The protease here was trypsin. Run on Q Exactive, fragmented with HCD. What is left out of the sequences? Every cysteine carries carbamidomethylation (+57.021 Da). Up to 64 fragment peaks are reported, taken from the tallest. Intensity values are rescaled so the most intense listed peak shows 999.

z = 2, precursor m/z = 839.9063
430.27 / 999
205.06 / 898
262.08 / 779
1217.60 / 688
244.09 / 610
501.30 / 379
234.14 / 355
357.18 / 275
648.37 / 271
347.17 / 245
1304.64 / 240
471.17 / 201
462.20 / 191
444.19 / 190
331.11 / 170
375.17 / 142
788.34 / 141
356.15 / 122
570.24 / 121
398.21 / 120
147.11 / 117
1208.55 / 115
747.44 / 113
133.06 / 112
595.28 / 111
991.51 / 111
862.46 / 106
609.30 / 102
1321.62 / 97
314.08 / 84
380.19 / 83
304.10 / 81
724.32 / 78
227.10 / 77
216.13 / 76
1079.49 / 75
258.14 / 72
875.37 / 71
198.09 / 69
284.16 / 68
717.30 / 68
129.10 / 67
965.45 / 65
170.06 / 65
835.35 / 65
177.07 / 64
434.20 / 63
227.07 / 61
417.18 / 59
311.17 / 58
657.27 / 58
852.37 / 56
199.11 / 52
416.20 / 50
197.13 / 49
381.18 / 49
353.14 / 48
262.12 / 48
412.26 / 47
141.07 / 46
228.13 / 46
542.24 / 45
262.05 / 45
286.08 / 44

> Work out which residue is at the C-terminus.
K (lysine).

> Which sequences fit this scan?
M(ox)GGLSPEEDVFAPVSK, probability 99%

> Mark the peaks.
y4 at 430.27; b2 at 205.06; b3 at 262.08; y11 at 1217.60; y5 at 501.30; y2 at 234.14; y6 at 648.37; a4 at 347.17; y12 at 1304.64; int. PEED at 471.17; b5 at 462.20; b5-H2O at 444.19; b4 at 375.17; int. PEE at 356.15; int. PEEDV at 570.24; b5-CH4SO at 398.21; y1 at 147.11; y7 at 747.44; y9 at 991.51; y8 at 862.46; y11^2 at 609.30; int. PE at 227.10; y2-H2O at 216.13; int. GLS at 258.14; b3-CH4SO at 198.09; int. PVS at 284.16; y1-H2O at 129.10; a2 at 177.07; a5 at 434.20; b4-CH4SO at 311.17; int. PE-CO at 199.11; int. PV at 197.13; y4-H2O at 412.26; b2-CH4SO at 141.07; int. GGL at 228.13

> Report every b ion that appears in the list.
b2, b3, b4 and b5.